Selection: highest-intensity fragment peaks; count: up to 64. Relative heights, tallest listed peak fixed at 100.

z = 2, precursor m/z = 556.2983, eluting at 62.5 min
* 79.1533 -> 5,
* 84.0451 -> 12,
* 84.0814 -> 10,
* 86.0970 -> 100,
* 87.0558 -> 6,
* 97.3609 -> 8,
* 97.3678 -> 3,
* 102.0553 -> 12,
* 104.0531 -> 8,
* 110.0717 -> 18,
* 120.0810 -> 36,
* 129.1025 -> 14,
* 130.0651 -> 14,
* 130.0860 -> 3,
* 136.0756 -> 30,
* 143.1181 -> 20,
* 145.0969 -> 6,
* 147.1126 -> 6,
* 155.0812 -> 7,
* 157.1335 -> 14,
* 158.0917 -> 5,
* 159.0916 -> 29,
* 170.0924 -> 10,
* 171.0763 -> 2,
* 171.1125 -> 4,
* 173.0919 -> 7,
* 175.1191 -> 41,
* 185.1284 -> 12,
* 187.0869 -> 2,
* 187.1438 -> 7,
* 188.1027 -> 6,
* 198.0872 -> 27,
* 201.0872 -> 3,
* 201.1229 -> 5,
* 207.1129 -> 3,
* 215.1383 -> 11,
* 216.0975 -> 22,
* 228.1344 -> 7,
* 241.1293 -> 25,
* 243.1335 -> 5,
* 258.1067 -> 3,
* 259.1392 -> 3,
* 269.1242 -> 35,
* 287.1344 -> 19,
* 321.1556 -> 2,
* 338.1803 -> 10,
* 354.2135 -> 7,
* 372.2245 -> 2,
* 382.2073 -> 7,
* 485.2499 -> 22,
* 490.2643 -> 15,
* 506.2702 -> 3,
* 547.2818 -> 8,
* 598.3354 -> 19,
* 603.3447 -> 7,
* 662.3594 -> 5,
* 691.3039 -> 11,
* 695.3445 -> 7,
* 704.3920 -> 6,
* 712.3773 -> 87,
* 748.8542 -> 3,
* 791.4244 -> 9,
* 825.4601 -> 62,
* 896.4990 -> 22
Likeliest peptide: GGTAINLFYR (very strong, 99%)
Chemical formula: C51H78N14O14 | Monoisotopic mass: 1110.5822 Da | Cleavages seen: 7 of 9 | Neutral mass: 1110.582 Da | Stretches of unproven order: G1-T3
What each peak is: immonium L/I (86.0970), a2 (87.0558), immonium F (120.0810), immonium Y (136.0756), int TA-CO (145.0969), int TA-H2O (155.0812), int AI-CO (157.1335), y1-NH3 (158.0917), int TA (173.0919), y1 (175.1191), int AI (185.1284), a3 (188.1027), b3-H2O (198.0872), b3 (216.0975), int IN (228.1344), a4 (259.1392), b4-H2O (269.1242), b4 (287.1344), y2-NH3 (321.1556), y2 (338.1803), b5-H2O (382.2073), y3 (485.2499), y4 (598.3354), y5-NH3 (695.3445), y5 (712.3773), y6 (825.4601), y7 (896.4990)
Further peaks fit a co-eluting peptide: KGEGTSMWSTLESVR (3+, m/z 556.61): y4 (490.2643), y5 (603.3447), b7 (691.3039), y6 (704.3920), y7 (791.4244)

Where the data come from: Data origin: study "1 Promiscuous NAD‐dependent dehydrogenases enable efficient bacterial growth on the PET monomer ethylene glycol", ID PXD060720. Taxonomy: Paracoccus denitrificans SD1. Recorded for this sample: material: cells. Peptides were generated by digestion with trypsin. MS2 spectra: HCD, acquired on Orbitrap Exploris 480.